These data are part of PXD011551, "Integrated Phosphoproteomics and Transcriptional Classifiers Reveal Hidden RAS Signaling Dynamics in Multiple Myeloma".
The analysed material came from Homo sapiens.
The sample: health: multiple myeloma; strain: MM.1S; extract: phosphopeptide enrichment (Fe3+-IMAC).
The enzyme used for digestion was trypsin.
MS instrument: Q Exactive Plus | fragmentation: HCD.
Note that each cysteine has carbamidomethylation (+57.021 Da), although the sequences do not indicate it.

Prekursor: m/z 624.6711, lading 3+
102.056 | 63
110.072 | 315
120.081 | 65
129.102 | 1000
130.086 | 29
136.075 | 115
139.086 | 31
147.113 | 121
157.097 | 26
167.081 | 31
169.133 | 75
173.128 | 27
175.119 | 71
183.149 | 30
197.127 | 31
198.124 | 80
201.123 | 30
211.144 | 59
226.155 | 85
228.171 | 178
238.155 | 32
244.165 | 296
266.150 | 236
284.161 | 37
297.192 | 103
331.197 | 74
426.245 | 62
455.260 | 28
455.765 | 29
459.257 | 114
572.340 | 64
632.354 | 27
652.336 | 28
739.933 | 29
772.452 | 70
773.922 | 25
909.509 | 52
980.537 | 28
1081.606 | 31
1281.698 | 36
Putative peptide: VKS(ph)PVSLTAHSLIGASPK
ID confidence: favoured
Other contenders: VKSPVS(ph)LTAHSLIGASPK, outside chance
Too few site-determining ions to place the modification firmly.
Protein: Retinoblastoma-like protein 1 (RBL1, P28749); Location: 747-764; Organism: Homo sapiens; Measured neutral mass: 1870.991 Da
Fragment annotation (first sequence):
* 147.113 = y1 +K
* 244.165 = y2 +P
* 331.197 = y3 +S
* 459.257 = y5 +GA
* 572.340 = y6 +I
* 772.452 = y8 +SL
* 909.509 = y9 +H
* 455.260 = y9^2
* 980.537 = y10 +A
* 1081.606 = y11 +T
* 1281.698 = y13 +SL
* 228.171 = b2 +VK
* 129.102 = y1-18
* 130.086 = y1-17
* 226.155 = y2-18
* 157.097 = y3-18^2
* 632.354 = y13-18^2
* 773.922 = y16-98^2
* 211.144 = b2-17
* 297.192 = b3-98
* 169.133 = int(PV-28)
* 173.128 = int(SL-28)
* 197.127 = int(PV)
* 201.123 = int(SL)
* 266.150 = int(PVS-18)
* 284.161 = int(PVS)
* 110.072 = Imm-H
* 455.765 = y9^2 M+1